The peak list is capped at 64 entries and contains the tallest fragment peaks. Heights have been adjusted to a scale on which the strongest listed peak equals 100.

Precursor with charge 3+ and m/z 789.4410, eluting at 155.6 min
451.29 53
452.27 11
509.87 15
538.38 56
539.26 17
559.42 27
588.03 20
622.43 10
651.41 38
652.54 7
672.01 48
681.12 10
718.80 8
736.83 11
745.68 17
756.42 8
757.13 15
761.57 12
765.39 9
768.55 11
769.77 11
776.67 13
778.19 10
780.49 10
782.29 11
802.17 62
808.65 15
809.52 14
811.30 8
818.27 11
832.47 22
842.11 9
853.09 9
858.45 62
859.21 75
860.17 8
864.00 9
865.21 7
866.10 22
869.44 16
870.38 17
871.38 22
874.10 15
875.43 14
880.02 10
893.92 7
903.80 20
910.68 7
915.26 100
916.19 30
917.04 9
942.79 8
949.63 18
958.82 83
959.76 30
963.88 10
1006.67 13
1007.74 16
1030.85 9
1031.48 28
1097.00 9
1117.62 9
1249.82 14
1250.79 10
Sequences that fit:
  (+304.21)-GTNPSAWVGSVEILLSYLR	90%
Elemental formula: C102[13C]7H173N25[15N]2O31
Precursor mass error: +1.9 ppm
Bonds covered: 10 of 18
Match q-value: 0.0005
Taxon: Homo sapiens
Interpreted peaks:
  915.26 b15(2+)
  958.82 b16(2+)
  802.17 b13(2+)
  858.45 b14(2+)
  538.38 y4
  451.29 y3
  672.01 b11-18(2+)
  651.41 y5
  559.42 b3-18 or b8(2+)
  832.47 b6
  588.03 b9(2+) or y10-18(2+)
  539.26 y4 isotope
  745.68 b12(2+)
  1249.82 y11
  1006.67 y8
  761.57 b5
  452.27 y3 isotope
  1250.79 y11 isotope
  681.12 b11(2+)
  1117.62 b8
  1097.00 b18(2+)
  652.54 y5 isotope

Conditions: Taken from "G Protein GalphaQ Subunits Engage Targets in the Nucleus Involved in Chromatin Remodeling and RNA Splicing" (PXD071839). Material from Homo sapiens was analysed. Conditions of this sample: strain: HEK293A; material: cells; extract: streptavidin pulldown of biotinylated proteins; multiplexed conditions: Galphaq(Q209L)-TurboID, Galphaq(wild type)-TurboID, TurboID-CaaX control. For digestion, trypsin was used. Note that the data were acquired on Orbitrap Fusion with CID fragmentation. Low-resolution MS/MS; allow 0.5 m/z on fragment masses.